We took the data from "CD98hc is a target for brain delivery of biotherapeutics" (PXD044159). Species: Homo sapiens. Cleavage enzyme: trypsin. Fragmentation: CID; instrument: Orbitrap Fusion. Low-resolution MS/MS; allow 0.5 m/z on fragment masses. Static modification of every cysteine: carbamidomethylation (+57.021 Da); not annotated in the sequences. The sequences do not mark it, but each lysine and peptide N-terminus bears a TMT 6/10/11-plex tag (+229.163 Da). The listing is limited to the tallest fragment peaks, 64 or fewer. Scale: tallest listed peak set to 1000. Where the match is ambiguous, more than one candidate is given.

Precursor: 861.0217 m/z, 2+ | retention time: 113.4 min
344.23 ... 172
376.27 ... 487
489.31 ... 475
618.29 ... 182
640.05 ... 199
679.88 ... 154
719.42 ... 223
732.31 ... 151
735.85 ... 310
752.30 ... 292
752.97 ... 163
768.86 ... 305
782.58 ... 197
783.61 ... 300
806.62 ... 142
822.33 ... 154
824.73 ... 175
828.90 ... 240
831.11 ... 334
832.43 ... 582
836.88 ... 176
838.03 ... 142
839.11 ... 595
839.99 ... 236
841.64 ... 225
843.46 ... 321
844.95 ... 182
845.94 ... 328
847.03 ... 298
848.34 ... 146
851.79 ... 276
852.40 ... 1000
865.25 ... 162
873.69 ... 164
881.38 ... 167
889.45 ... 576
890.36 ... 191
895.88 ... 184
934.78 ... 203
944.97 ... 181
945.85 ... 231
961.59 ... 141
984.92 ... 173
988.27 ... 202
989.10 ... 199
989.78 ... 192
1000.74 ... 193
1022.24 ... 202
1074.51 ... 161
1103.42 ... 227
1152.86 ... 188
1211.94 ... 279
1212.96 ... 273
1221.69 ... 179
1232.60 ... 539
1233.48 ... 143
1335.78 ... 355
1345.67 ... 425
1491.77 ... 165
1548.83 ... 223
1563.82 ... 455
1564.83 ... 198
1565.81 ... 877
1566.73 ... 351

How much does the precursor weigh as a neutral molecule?
1720.029 Da, the result of (m/z minus 1.00728) times 2.

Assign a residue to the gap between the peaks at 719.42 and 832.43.
The residue matching the gap of 113.01 is leucine or isoleucine (L/I), residue mass 113.08.

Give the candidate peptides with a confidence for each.
RNFLELTELK (confidence 0.99)

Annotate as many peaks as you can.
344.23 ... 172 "n/a"
376.27 ... 487 "y1"
489.31 ... 475 "y2"
618.29 ... 182 "y3"
640.05 ... 199 "n/a"
679.88 ... 154 "n/a"
719.42 ... 223 "y4"
732.31 ... 151 "n/a"
735.85 ... 310 "n/a"
752.30 ... 292 "n/a"
752.97 ... 163 "n/a"
768.86 ... 305 "n/a"
782.58 ... 197 "n/a"
783.61 ... 300 "n/a"
806.62 ... 142 "n/a"
822.33 ... 154 "n/a"
824.73 ... 175 "n/a"
828.90 ... 240 "n/a"
831.11 ... 334 "n/a"
832.43 ... 582 "y5"
836.88 ... 176 "n/a"
838.03 ... 142 "n/a"
839.11 ... 595 "n/a"
839.99 ... 236 "n/a"
841.64 ... 225 "n/a"
843.46 ... 321 "n/a"
844.95 ... 182 "n/a"
845.94 ... 328 "n/a"
847.03 ... 298 "n/a"
848.34 ... 146 "n/a"
851.79 ... 276 "n/a"
852.40 ... 1000 "parent-H2O^2"
865.25 ... 162 "n/a"
873.69 ... 164 "n/a"
881.38 ... 167 "n/a"
889.45 ... 576 "b5"
890.36 ... 191 "b5 iso1"
895.88 ... 184 "n/a"
934.78 ... 203 "n/a"
944.97 ... 181 "n/a"
945.85 ... 231 "n/a"
961.59 ... 141 "y6"
984.92 ... 173 "n/a"
988.27 ... 202 "n/a"
989.10 ... 199 "n/a"
989.78 ... 192 "n/a"
1000.74 ... 193 "n/a"
1022.24 ... 202 "n/a"
1074.51 ... 161 "y7"
1103.42 ... 227 "n/a"
1152.86 ... 188 "n/a"
1211.94 ... 279 "n/a"
1212.96 ... 273 "n/a"
1221.69 ... 179 "y8"
1232.60 ... 539 "b8"
1233.48 ... 143 "b8 iso1"
1335.78 ... 355 "y9"
1345.67 ... 425 "b9"
1491.77 ... 165 "n/a"
1548.83 ... 223 "n/a"
1563.82 ... 455 "n/a"
1564.83 ... 198 "n/a"
1565.81 ... 877 "n/a"
1566.73 ... 351 "n/a"